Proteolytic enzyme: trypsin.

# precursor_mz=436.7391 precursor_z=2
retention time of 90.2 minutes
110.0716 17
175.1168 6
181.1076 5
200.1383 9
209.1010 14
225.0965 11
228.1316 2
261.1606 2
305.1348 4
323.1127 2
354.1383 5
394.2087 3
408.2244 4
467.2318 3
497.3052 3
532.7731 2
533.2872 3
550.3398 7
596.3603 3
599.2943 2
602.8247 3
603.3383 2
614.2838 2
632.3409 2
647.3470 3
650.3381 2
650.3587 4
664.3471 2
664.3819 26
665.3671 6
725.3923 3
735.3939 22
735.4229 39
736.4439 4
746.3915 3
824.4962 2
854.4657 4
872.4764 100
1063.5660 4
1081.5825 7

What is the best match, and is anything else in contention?
HANIYVR (98%)

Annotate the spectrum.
{"y1": 175.12, "y4": 550.34, "y5": 664.38, "y6": 735.42, "b2": 209.10, "b5": 599.29, "y5-NH3": 647.35, "b3-H2O": 305.13, "a2": 181.11, "p": 872.48, "imm. H": 110.07}